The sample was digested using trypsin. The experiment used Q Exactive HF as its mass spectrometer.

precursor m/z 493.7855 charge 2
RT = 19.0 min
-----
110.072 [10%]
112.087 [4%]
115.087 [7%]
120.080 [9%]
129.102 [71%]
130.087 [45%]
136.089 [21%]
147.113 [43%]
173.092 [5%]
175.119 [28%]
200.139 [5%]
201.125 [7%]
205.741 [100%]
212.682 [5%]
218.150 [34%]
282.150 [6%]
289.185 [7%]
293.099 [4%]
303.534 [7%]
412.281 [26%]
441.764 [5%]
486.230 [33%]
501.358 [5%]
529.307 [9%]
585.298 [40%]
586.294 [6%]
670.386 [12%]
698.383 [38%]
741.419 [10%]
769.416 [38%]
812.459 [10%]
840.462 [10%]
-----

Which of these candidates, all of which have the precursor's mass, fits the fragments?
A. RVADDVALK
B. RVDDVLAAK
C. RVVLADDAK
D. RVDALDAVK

The answer is B. Tally of matched b and y ions: 2 for A, 8 for B, 4 for C and 2 for D.

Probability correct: 99%
Assignments: 112.087 imm. R-NH3 | 129.102 y1-H2O | 130.087 y1-NH3 | 147.113 y1 | 200.139 y2-H2O | 201.125 y2-NH3 | 218.150 y2 | 289.185 y3 | 486.230 b4 | 585.298 b5 | 670.386 a6 | 698.383 b6 | 741.419 a7 | 769.416 b7 | 812.459 y8-H2O | 840.462 b8